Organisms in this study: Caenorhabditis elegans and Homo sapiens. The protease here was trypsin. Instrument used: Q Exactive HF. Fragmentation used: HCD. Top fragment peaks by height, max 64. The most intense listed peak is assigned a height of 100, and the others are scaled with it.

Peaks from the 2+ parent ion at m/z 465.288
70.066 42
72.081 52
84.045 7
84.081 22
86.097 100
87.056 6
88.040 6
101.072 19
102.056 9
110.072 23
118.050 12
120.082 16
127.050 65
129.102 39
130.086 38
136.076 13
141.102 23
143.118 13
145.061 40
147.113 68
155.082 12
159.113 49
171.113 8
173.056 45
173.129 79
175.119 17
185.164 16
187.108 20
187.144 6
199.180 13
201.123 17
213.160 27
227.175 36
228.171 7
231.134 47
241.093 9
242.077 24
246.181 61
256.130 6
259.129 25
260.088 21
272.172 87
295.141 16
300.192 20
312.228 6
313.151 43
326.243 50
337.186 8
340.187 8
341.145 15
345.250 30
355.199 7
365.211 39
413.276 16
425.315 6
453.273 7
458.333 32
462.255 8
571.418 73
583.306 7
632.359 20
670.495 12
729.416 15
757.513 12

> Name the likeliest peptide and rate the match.
GDSVILVVK
Reliability: firm, 99%

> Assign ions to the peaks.
| m/z | ion |
|---|---|
| 72.081 | Imm-V |
| 84.081 | Imm-K-NH3 |
| 86.097 | Imm-L/I |
| 88.040 | Imm-D |
| 129.102 | y1-H2O |
| 130.086 | y1-NH3 |
| 145.061 | a2 |
| 147.113 | y1 |
| 173.056 | b2 |
| 228.171 | y2-H2O |
| 242.077 | b3-H2O |
| 246.181 | y2 |
| 260.088 | b3 |
| 300.192 | internal SVI |
| 312.228 | internal LVV |
| 326.243 | internal VIL |
| 341.145 | b4-H2O |
| 345.250 | y3 |
| 413.276 | internal SVIL |
| 425.315 | internal VILV |
| 458.333 | y4 |
| 571.418 | y5 |
| 757.513 | y7 |

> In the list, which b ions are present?
b2 and b3.

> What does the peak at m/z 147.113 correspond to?
The identity of the m/z 147.113 peak is y1: the last residue (K), charge 1+.

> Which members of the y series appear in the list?
y1, y2, y3, y4, y5 and y7.

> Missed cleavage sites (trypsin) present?
No missed cleavages.